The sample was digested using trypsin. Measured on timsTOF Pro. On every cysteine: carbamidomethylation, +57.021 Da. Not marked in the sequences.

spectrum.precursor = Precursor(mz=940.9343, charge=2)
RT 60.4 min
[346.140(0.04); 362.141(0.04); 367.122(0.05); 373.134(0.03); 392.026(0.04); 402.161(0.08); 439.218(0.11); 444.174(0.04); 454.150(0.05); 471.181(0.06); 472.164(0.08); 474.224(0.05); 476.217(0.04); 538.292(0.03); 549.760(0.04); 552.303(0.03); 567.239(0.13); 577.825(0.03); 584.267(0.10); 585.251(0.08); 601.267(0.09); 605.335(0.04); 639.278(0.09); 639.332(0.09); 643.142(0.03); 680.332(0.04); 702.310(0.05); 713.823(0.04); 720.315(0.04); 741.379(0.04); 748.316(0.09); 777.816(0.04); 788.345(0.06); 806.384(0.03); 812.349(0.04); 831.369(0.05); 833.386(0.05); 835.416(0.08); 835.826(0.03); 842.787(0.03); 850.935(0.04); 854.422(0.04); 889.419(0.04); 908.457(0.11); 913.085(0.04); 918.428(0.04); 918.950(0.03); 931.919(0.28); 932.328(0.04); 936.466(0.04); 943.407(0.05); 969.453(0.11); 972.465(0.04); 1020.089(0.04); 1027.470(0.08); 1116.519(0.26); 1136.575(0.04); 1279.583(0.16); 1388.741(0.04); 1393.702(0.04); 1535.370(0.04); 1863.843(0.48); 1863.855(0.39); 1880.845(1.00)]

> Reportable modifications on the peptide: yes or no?
No, none.

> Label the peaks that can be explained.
[(402.161, "b4"), (439.218, "y3"), (471.181, "b5-H2O"), (472.164, "b5-NH3"), (549.760, "y9-H2O++"), (552.303, "y4"), (584.267, "b6-H2O"), (585.251, "b6-NH3"), (639.332, "y5"), (748.316, "b7-NH3"), (833.386, "y14++"), (854.422, "y7"), (931.919, "precursor-H2O++"), (969.453, "y8"), (1116.519, "y9"), (1279.583, "y10"), (1880.845, "precursor")]

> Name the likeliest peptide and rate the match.
QSEGSLYFDNTSLYEK
How sure: confident

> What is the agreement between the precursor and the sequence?
+3.4 ppm, based on a calculated m/z of 940.9311.